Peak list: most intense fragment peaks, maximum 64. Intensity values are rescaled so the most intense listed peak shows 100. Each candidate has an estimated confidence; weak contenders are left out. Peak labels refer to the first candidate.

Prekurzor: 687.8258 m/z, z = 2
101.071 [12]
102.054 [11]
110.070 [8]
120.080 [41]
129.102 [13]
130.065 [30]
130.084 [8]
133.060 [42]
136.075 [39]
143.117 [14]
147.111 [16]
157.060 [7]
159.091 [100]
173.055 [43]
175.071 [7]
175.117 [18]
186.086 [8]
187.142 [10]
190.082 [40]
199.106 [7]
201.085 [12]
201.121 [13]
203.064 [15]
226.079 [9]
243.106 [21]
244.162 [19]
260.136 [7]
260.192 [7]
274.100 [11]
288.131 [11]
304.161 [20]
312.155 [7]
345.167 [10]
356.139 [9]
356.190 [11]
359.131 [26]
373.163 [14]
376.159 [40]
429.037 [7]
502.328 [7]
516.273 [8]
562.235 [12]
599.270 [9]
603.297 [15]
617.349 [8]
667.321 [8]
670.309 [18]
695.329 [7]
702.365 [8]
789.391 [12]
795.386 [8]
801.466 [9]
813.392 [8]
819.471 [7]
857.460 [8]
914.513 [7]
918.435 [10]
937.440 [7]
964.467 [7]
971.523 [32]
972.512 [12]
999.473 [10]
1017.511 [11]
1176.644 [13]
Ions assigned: {"133.060": "y1", "190.082": "y2", "376.159": "y3", "562.235": "y4", "243.106": "b2", "356.190": "b3", "599.270": "b5", "813.392": "b7", "999.473": "b8", "173.055": "y2-NH3", "359.131": "y3-NH3", "226.079": "b2-NH3", "695.329": "b6-NH3", "795.386": "b7-H2O", "101.071": "imm(Q)", "159.091": "imm(W)"}
Call: NQLDQLTWWGN (confident)
Modified residues: none | Precursor error: +0.5 ppm | Backbone bonds with an ion: 7 of 10 | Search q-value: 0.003

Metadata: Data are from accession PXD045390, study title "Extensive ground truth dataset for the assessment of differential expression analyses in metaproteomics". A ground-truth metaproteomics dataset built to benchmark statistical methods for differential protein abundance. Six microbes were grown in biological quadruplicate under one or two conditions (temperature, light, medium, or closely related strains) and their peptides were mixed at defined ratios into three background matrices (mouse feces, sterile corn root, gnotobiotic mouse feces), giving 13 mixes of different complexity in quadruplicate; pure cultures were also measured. The protease used was trypsin. Which instrument and fragmentation? Orbitrap Exploris 480 and HCD.